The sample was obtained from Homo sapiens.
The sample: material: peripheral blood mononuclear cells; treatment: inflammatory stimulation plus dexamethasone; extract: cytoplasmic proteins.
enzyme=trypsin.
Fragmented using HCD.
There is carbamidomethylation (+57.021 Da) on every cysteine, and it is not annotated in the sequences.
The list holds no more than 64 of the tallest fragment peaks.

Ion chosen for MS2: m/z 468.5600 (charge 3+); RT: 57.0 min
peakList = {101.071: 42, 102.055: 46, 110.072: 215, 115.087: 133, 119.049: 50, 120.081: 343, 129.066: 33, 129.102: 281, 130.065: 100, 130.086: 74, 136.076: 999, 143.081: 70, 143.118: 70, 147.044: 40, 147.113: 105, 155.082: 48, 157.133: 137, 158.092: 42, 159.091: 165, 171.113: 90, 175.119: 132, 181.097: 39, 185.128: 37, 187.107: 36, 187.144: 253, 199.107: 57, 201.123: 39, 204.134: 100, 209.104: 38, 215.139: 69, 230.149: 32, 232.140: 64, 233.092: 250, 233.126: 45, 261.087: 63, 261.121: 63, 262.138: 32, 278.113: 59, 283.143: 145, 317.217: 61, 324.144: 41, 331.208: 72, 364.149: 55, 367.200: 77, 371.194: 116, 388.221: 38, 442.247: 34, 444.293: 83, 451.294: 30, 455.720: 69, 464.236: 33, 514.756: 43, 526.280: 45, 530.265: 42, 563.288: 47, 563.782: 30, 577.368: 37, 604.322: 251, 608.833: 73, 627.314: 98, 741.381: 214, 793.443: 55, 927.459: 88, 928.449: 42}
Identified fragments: 110.072 is imm. H, 136.076 is imm. Y, 158.092 is y1-NH3+, 159.091 is imm. W, 171.113 is int PT-CO, 175.119 is y1+, 181.097 is int PT-H2O, 199.107 is int PT, 232.140 is y2+, 261.087 is b2-NH3+, 278.113 is b2+, 324.144 is int WH, 331.208 is y3+, 371.194 is y6++, 444.293 is y4+, 455.720 is y7-NH3++, 464.236 is y7++, 514.756 is y8++, 563.288 is y9++, 604.322 is y5+, 741.381 is y6+, 927.459 is y7+
Proposed sequence: YNPTWHCIVGR selected as M+1
Posterior probability: 0.90
Mods: only the fixed ones
Share of listed intensity explained: 47%
Cleavages seen: 9 of 10
Neutral mass: 1402.658 Da (M+1 peak)